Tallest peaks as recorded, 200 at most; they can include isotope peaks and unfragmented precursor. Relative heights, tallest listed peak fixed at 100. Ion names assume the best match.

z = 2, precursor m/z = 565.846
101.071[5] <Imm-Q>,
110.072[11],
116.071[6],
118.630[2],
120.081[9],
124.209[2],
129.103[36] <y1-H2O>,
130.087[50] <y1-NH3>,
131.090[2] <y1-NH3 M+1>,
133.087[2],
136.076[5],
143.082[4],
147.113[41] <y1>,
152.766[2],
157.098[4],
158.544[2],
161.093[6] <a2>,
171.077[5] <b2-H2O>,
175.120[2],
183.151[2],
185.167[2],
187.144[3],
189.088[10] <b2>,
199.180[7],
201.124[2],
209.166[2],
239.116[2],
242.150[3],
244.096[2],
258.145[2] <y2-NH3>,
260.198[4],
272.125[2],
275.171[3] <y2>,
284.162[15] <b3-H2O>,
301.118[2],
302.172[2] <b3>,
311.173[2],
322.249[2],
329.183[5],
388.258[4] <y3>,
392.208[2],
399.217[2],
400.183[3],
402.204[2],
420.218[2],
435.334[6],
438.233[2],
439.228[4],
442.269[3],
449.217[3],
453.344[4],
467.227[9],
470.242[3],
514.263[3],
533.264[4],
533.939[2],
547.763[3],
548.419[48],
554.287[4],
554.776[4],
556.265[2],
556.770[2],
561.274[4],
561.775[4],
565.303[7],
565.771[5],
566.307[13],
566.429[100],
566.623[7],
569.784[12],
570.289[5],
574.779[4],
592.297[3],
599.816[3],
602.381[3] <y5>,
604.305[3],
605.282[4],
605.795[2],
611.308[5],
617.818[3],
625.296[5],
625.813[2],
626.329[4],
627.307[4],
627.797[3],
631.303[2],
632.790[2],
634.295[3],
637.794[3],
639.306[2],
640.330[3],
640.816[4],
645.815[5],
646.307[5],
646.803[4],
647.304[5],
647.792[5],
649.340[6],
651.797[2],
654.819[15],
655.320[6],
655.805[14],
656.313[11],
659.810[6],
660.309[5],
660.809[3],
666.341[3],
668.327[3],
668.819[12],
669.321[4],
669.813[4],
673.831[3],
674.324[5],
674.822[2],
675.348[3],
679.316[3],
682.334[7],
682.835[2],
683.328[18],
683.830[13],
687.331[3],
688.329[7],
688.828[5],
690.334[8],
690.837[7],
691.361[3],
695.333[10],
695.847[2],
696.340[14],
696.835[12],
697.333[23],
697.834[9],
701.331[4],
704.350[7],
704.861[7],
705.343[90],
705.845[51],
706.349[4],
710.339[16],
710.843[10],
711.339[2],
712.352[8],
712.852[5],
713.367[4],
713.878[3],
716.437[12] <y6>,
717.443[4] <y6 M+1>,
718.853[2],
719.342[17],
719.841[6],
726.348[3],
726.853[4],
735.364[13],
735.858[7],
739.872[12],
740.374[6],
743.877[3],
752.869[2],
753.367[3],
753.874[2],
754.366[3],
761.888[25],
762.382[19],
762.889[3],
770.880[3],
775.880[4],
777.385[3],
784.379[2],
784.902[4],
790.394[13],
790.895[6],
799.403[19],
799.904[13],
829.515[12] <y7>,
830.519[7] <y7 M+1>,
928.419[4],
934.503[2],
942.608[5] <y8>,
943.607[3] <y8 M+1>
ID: STLINTLLQK
Probability correct: 0.99
Calculated monoisotopic mass: 1129.6707 Da | Intensity explained: 17% | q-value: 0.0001 | Source protein: Genetic interactor of prohibitins 3, mitochondrial (GEP3, Q08622) | Location: 227-236 | Neutral mass: 1129.677 Da

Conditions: Species of origin: Saccharomyces cerevisiae. Proteins were subjected to digestion with trypsin. These are HCD spectra.